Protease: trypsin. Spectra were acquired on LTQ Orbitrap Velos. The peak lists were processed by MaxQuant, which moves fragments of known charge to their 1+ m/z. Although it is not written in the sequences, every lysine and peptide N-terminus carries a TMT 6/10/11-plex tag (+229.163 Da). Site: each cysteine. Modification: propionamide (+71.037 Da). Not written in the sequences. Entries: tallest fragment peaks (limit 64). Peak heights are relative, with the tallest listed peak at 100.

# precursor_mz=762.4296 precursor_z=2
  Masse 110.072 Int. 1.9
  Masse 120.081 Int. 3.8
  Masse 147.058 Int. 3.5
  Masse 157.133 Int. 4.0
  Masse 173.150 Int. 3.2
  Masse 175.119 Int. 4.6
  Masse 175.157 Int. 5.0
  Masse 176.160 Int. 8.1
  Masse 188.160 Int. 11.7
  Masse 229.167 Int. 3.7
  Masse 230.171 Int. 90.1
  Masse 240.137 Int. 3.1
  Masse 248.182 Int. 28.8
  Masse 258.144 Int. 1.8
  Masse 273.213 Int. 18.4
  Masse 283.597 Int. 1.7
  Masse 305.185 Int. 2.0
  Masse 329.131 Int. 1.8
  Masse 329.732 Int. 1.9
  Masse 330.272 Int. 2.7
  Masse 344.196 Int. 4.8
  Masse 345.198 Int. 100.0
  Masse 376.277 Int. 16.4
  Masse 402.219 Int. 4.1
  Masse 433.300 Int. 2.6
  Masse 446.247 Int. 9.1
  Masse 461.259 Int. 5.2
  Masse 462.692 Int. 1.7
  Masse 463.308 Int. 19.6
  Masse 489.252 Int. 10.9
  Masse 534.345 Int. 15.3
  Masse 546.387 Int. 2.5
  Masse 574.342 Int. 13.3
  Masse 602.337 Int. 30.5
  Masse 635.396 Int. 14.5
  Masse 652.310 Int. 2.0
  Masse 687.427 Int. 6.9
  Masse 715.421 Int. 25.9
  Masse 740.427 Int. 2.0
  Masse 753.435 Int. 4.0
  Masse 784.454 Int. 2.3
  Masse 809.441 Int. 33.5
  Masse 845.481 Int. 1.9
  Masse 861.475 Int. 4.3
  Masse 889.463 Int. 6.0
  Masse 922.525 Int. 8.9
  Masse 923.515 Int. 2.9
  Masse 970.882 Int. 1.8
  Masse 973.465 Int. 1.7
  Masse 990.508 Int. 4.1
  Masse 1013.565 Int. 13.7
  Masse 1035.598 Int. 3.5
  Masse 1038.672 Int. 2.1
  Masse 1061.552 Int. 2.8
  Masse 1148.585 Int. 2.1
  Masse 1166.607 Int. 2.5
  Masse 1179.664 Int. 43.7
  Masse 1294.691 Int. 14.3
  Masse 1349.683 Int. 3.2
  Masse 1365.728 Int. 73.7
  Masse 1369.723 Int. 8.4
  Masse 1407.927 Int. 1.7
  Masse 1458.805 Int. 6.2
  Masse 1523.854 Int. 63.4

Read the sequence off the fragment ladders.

In neutral form, the 2+ precursor at m/z 762.4296 has a mass of 1522.845 Da.

The y-ion series, read from the C-terminus, with a start of 19.018 (water plus a proton):
y1 376.277: +357.259 = K(+229.16)
y2 463.308: +87.031 = S
y3 534.345: +71.037 = A
y4 635.396: +101.051 = T
y5 809.441: +174.045 = C(+71.04)
y6 922.525: +113.084 = L/I
y? 1179.664: +257.139 = maybe R + T; order not shown
Gap between the last y ion and the whole peptide (MH+): 344.19 = maybe D, after taking off the terminal +229.16

We read the b series from the N-terminus, starting from a proton (1.007):
b1 345.198: +344.191 = maybe D, after taking off the terminal +229.16
b2 402.219: +57.021 = G
b3 489.252: +87.033 = S
b4 602.337: +113.085 = L/I
b5 715.421: +113.084 = L/I
b6 889.463: +174.042 = C(+71.04)
b7 990.508: +101.045 = T
b8 1061.552: +71.044 = A
b9 1148.585: +87.033 = S
MH+ less water exceeds the last b ion by 357.26, corresponding to K(+229.16)

Reading, N- to C-terminus: [gap 344.191]GSLLCTASK (unresolved stretches are given as masses). L stands for leucine or isoleucine, which have the same mass.

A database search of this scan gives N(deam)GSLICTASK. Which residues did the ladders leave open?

The gap of 344.191 is (tmt)-N(deam), calculated 344.190.
Total: 1522.843 Da calculated, 1522.845 Da from the precursor.

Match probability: 99%
Peak labels:
- intact tag, 230.171
- int(GSL-H2O), 240.137
- int(GSL), 258.144
- b1, 345.198
- y1, 376.277
- b2, 402.219
- a3, 461.259
- y2, 463.308
- b3, 489.252
- y3, 534.345
- a4, 574.342
- b4, 602.337
- y4, 635.396
- a5, 687.427
- b5, 715.421
- y5, 809.441
- a6, 861.475
- b6, 889.463
- y6, 922.525
- b7, 990.508
- b8, 1061.552
- b9, 1148.585
- y9, 1179.664
- prec, 1523.854